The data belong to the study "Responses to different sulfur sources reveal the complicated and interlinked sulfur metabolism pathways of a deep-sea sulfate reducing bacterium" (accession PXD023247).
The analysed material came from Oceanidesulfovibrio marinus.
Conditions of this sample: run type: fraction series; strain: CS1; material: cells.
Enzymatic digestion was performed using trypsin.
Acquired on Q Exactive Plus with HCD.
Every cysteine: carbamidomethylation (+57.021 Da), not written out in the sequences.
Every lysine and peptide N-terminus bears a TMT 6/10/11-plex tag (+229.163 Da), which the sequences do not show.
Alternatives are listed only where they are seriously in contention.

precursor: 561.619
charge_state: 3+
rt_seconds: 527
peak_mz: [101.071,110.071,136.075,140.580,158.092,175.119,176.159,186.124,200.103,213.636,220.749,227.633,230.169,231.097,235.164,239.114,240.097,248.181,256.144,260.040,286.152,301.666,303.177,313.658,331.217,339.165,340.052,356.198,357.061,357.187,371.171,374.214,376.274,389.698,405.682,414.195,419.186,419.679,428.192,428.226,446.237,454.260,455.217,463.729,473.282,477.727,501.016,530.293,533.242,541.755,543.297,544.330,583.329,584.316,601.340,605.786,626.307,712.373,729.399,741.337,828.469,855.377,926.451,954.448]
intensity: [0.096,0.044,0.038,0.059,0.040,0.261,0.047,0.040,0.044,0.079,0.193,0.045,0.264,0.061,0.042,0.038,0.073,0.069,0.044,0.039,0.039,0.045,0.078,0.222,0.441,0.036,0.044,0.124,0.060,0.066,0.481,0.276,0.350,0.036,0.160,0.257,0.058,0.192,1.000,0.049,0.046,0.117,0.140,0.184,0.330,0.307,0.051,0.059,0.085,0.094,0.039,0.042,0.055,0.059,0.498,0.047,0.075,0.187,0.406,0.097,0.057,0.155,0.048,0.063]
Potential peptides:
* SHGDDNVQQVAQR | 99%
Mods: only the fixed ones
Intensity explained: 66%
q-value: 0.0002
Precursor neutral mass: 1681.835 Da
Stretches of unproven order: S1-H2
Assignments:
175.119 → y1
303.177 → y2
374.214 → y3
473.282 → y4
601.340 → y5
729.399 → y6
828.469 → y7
454.260 → b2
227.633 → b2^2
256.144 → b3^2
626.307 → b4
313.658 → b4^2
741.337 → b5
371.171 → b5^2
855.377 → b6
428.192 → b6^2
954.448 → b7
477.727 → b7^2
541.755 → b8^2
605.786 → b9^2
158.092 → y1-NH3
286.152 → y2-NH3
357.187 → y3-NH3
584.316 → y5-NH3
712.373 → y6-NH3
419.186 → b6-H2O^2
419.679 → b6-NH3^2
533.242 → b8-NH3^2
926.451 → a7
200.103 → internal AQ
101.071 → immonium Q
110.071 → immonium H
230.169 → whole tag